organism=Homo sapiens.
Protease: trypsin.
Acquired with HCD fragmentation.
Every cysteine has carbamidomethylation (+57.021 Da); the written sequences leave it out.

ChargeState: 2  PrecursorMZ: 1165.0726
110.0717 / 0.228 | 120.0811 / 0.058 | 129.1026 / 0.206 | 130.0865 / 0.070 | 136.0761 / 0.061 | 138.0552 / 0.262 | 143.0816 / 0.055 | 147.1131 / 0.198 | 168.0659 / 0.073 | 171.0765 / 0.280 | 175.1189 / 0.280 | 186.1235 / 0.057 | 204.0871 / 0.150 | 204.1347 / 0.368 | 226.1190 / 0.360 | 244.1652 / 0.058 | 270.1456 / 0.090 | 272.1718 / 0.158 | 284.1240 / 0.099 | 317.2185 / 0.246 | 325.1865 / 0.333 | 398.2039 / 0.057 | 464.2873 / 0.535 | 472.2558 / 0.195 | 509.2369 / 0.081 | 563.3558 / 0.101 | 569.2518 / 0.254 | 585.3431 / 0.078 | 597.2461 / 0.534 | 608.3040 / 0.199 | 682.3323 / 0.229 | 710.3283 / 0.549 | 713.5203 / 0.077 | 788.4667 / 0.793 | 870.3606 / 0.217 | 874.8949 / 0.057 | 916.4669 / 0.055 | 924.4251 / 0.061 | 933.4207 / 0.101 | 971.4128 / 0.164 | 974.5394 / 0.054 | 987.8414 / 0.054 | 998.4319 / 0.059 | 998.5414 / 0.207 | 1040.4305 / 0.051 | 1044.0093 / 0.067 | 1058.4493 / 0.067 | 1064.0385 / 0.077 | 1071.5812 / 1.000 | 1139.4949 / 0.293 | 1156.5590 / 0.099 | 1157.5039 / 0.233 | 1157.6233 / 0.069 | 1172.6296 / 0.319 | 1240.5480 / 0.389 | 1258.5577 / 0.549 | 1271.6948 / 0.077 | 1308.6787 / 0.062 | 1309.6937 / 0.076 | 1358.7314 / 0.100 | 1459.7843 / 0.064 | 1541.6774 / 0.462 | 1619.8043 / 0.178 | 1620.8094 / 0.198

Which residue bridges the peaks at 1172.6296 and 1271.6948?
The gap comes to 99.0652. The residue that fits is valine (V), residue mass 99.0684.

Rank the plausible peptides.
1. IEGCHICTSVTPGEPQVFLGK, 0.99

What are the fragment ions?
147.1131 -> y1, 204.1347 -> y2, 317.2185 -> y3, 464.2873 -> y4, 563.3558 -> y5, 788.4667 -> y7, 974.5394 -> y9, 1071.5812 -> y10, 1172.6296 -> y11, 1271.6948 -> y12, 1358.7314 -> y13, 1459.7843 -> y14, 1619.8043 -> y15, 1044.0093 -> y19^2+, 597.2461 -> b5, 710.3283 -> b6, 870.3606 -> b7, 971.4128 -> b8, 1058.4493 -> b9, 1157.5039 -> b10, 1258.5577 -> b11, 1541.6774 -> b14, 933.4207 -> b17^2+, 129.1026 -> y1-18, 130.0865 -> y1-17, 186.1235 -> y2-18, 1040.4305 -> b9-18, 1139.4949 -> b10-18, 1240.5480 -> b11-18, 874.8949 -> b16-18^2+, 924.4251 -> b17-18^2+, 569.2518 -> a5, 682.3323 -> a6, 1156.5590 -> parent-17^2+, 226.1190 -> internal-PQ, 284.1240 -> internal-PGE, 325.1865 -> internal-PQV, 472.2558 -> internal-PQVF, 509.2369 -> internal-PGEPQ, 585.3431 -> internal-PQVFL, 608.3040 -> internal-PGEPQV, 110.0717 -> Imm-H, 120.0811 -> Imm-F, 1620.8094 -> y15 13C